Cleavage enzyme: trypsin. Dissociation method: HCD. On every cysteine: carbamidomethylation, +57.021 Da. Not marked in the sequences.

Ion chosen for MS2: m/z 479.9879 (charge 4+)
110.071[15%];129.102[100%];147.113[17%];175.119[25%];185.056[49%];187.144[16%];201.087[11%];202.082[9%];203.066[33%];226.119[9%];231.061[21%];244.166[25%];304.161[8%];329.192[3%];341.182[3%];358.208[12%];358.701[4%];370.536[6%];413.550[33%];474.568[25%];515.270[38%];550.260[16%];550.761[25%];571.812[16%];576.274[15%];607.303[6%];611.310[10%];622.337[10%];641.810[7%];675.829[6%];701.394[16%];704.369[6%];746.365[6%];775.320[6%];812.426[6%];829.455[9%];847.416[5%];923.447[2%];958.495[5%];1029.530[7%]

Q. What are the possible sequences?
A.
#1 DDSNNKTLAEQNTKNPK, probability 0.99

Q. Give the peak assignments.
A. 129.102 (y1-H2O), 147.113 (y1), 203.066 (a2), 231.061 (b2), 244.166 (y2), 341.182 (y3-NH3), 358.208 (y3), 515.270 (y9²⁺), 571.812 (y10²⁺), 622.337 (y11²⁺), 701.394 (y6), 775.320 (b7), 812.426 (y7-NH3), 829.455 (y7), 958.495 (y8), 1029.530 (y9)

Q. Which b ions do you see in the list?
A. b2 and b7.

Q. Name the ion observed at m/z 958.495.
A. Ion y8 is the peak at m/z 958.495: the last 8 residues (EQNTKNPK), charge 1+.

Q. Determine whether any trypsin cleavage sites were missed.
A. Total missed: 2 (after K6 and K14).